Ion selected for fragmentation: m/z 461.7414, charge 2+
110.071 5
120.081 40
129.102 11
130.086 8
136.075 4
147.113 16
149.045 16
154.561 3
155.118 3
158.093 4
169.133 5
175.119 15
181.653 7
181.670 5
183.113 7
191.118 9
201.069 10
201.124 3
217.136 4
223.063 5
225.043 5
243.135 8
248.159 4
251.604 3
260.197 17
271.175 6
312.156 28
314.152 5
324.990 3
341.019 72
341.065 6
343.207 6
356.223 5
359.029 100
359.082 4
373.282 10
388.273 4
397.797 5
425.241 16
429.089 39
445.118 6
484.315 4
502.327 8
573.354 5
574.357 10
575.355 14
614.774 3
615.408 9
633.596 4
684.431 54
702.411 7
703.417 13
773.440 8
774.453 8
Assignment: M(ox)C(cam)IELLK, probability 90%
Monoisotopic mass: 921.4664 Da; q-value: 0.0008; Taxon: Mycobacterium tuberculosis; Stretches of unproven order: M1-C2
Labelled peaks:
129.102  y(1)-H2O
130.086  y(1)-NH3
147.113  y(1)
260.197  y(2)
373.282  y(3)
484.315  y(4)-H2O
502.327  y(4)
615.408  y(5)

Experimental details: Species of origin: Mycobacterium tuberculosis H37Rv. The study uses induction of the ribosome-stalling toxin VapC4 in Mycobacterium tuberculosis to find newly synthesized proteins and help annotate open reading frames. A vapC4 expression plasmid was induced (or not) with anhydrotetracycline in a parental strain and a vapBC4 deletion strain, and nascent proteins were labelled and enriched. The proteins had been digested by trypsin. Acquisition was done on Orbitrap Eclipse.